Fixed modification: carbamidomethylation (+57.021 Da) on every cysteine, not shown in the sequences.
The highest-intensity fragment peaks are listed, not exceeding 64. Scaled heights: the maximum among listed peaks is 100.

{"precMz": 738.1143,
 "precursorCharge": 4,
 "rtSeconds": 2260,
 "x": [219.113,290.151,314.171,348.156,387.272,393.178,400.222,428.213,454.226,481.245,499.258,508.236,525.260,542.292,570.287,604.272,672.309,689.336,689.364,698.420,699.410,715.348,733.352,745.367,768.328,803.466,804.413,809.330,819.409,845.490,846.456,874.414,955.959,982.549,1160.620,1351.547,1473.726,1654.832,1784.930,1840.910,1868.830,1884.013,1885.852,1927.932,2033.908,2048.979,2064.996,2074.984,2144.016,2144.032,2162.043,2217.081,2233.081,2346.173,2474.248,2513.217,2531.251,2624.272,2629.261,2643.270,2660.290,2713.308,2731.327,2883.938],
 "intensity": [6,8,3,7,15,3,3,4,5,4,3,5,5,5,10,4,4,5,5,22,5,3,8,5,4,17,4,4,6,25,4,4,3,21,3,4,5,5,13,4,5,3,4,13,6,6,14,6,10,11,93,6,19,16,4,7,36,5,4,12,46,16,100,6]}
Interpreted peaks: 219.113 [b2], 290.151 [b3], 314.171 [int. VDV], 348.156 [int. FAE], 387.272 [y3], 428.213 [int. EGQL], 604.272 [b6], 698.420 [y6], 819.409 [y13-NH3(2+)], 845.490 [y7], 955.959 [y16-NH3(2+)], 982.549 [y8], 1654.832 [y13], 1840.910 [y15], 1927.932 [y16], 2064.996 [y17], 2144.032 [y18-H2O], 2162.043 [y18], 2233.081 [y19], 2346.173 [y20], 2513.217 [y22-H2O], 2531.251 [y22], 2643.270 [y23-NH3], 2660.290 [y23], 2713.308 [y24-H2O], 2731.327 [y24]
Likeliest peptide: AFAEGQLAPHSADWDENKHFPVDVLR [99%]
Modified residues: none
Formula: C133H193N37O40
Precursor error: +2.6 ppm
Share of listed intensity explained: 71%
Bonds covered: 14 of 25
Source protein: Acyl-CoA dehydrogenase, short-chain specific (CCNA_01412, A0A0H3C6G8)
Location: 20-45
Precursor neutral mass: 2948.428 Da
Residues the ladder does not order: A1-F2, G5-Q6, A12-D13, W14-K18, P21-D23, V24-R26

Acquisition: The origin of the sample is Caulobacter vibrioides NA1000. Experimental condition: strain: NA1000; material: whole cells. Proteolysis was carried out with trypsin. Instrument: timsTOF Pro.